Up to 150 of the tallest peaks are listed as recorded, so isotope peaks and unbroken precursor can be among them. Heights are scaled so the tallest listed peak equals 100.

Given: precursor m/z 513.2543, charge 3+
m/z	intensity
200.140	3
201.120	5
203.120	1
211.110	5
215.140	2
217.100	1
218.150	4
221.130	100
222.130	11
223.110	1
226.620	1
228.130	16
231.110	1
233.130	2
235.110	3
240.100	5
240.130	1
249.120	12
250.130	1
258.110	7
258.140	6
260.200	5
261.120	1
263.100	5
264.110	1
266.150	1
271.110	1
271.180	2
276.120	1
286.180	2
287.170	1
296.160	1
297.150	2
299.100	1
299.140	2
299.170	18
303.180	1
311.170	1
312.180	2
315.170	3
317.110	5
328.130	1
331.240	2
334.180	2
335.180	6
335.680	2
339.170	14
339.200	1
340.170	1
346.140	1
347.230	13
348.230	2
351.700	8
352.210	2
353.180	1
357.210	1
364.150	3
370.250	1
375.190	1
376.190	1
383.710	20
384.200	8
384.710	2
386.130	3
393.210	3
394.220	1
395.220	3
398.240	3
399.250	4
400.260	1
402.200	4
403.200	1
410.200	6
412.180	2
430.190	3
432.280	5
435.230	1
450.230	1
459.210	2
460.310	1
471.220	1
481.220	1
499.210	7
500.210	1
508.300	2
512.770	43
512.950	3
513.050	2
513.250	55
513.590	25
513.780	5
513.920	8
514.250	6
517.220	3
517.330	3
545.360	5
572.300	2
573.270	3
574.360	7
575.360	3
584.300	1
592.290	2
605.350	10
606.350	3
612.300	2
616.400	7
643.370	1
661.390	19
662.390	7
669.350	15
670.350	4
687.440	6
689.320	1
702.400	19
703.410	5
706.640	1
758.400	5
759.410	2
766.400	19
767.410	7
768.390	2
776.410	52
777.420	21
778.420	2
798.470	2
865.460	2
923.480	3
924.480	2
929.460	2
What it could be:
1) STSLGYYPPIM[Oxidation]HR: 85%
Modifications: oxidation on M11
Precursor error: +1.0 ppm
Explained intensity: 14%
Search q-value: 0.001
Observed mass: 1536.741 Da
Cleavage: one end was not made by the enzyme
Interpreted peaks: b3-18 (258.110) | b3 (276.120) | y5-64^2 (303.180) | y2 (312.180) | y5^2 (335.180) | y5^2 M+1 (335.680) | y6-17^2 (375.190) | y6^2 (383.710) | y3 (459.210) | y4-64 (508.300) | y4 (572.300) | y5-64 (605.350) | y5-64 M+1 (606.350) | y5 (669.350) | y5 M+1 (670.350) | y6 (766.400) | y6 M+1 (767.410) | y7 (929.460)

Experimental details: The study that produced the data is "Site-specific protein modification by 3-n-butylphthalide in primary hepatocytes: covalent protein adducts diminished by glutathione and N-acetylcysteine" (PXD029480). Source organism: Rattus norvegicus. The protein sample was treated with trypsin for digestion. Instrument = Q Exactive HF-X.